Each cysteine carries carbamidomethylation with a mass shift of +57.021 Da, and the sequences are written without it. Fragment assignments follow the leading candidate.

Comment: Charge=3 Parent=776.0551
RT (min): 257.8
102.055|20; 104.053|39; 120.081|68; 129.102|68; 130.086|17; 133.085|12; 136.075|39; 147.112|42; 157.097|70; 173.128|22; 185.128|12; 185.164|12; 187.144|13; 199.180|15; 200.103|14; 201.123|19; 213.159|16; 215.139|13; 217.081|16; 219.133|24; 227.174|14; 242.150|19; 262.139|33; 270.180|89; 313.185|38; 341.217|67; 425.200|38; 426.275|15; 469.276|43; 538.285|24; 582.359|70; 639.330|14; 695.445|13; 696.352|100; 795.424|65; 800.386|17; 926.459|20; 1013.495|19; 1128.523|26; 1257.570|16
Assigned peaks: y1 +K 147.112, y2 +D 262.139, y3 +Y 425.200, y4 +L 538.285, y5 +T 639.330, y6 +G 696.352, y7 +V 795.424, y8 +M 926.459, y9 +S 1013.495, y10 +D 1128.523, y11 +E 1257.570, b1 +(carb)-L 157.097, b2 +L 270.180, b3 +A 341.217, b4 +Q 469.276, b5 +L 582.359, b6 +L 695.445, y1-17 130.086, a1 129.102, internal-LA 185.128, internal-TL-28 187.144, internal-LL-28 199.180, internal-AQ 200.103, internal-TL 215.139, internal-SE 217.081, internal-LL 227.174, internal-QL 242.150, internal-LAQ 313.185, Imm-E 102.055, Imm-M 104.053, Imm-Y 136.075
Candidate: (carb)-LLAQLLGTSEEDSMVGTLYDK
Confidence in the match: 99%
Calculated monoisotopic mass: 2325.1410 Da; Intensity explained: 84%; Backbone bonds with an ion: 17 of 20; From protein: MYG1 exonuclease (MYG1, Q9HB07); Species: Homo sapiens

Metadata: The material is from Homo sapiens. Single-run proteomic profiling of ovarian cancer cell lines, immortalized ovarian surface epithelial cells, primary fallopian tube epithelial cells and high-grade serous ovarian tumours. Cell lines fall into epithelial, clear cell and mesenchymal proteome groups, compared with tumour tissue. The sample: material: primary fallopian tube epithelial cells. The protease here was trypsin. Fragmentation was carried out by HCD.